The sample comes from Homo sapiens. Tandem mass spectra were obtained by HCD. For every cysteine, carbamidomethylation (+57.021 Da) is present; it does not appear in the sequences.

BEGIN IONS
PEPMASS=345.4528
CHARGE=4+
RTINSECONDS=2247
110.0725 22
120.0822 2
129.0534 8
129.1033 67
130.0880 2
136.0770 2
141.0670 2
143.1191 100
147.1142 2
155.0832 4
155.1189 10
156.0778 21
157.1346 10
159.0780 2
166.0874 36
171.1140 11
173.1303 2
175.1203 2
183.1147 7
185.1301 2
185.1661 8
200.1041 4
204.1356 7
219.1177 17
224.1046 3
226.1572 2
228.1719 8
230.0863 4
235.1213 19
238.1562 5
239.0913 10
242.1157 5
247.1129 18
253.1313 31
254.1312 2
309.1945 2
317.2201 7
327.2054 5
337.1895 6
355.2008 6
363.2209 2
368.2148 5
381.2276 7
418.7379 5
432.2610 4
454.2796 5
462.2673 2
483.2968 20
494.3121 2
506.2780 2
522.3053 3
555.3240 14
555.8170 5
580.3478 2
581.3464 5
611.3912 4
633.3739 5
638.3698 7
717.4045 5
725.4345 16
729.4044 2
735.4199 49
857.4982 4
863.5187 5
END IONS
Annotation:
y1 +H	156.0778
y2 +P	253.1313
y3 +K	381.2276
y4 +I	494.3121
y5 +S	581.3464
y6 +G	638.3698
y7 +P	735.4199
y7²⁺	368.2148
y8 +K	863.5187
y8²⁺	432.2610
b2 +GL	171.1140
y2-H2O	235.1213
y7-H2O	717.4045
b11-NH3²⁺	555.3240
a2	143.1191
int PG	155.0832
int VM[+15.9949]-CO	219.1177
int PGS-H2O	224.1046
int KP	226.1572
int VK	228.1719
int PGS	242.1157
int VM[+15.9949]	247.1129
int PGSI	355.2008
int PGSIK	483.2968
int PGSIKP	580.3478
imm(H)	110.0725
Candidate peptides:
1. GLVM[+15.9949]VKPGSIKPH | almost certain
Modifications: oxidation on M4
Monoisotopic mass: 1377.7802 Da
Precursor mass error: +1.3 ppm
From protein: Elongation factor Tu, mitochondrial (TUFM, P49411)
Position in protein: 340-352
Protein's organism: Homo sapiens
Residues the ladder does not order: G1-L2, V3-V5